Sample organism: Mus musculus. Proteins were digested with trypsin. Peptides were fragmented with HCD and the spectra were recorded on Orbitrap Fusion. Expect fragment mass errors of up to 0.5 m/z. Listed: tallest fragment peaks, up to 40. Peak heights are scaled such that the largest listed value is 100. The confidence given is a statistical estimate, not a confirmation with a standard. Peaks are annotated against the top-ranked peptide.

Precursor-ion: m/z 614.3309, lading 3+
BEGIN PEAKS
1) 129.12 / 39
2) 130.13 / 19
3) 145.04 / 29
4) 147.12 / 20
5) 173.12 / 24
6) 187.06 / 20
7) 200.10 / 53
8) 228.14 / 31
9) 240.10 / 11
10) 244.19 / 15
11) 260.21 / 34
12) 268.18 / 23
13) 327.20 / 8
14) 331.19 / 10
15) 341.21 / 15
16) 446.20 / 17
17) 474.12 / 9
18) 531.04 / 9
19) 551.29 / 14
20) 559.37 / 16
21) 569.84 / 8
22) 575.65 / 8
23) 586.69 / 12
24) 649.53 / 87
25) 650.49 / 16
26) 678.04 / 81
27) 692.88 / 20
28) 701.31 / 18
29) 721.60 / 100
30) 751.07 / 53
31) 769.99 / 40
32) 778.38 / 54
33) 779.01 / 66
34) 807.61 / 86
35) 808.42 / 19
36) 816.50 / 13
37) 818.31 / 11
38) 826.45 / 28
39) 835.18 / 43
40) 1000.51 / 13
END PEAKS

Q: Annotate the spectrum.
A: y1 147.12; y2 260.21; y4 446.20; y5 559.37; y7 816.50; y12++ 649.53; y13++ 678.04; y14++ 721.60; y15++ 778.38; y16++ 835.18; b2 173.12; b5++ 244.19; y1-H2O 129.12; b3-H2O 268.18; a2 145.04

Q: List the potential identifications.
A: ATLNSGPGAQQKEIGELK (99%)

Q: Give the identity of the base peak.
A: The ion observed at m/z 721.60 is y14++. It represents the last 14 residues (SGPGAQQKEIGELK), charge 2+.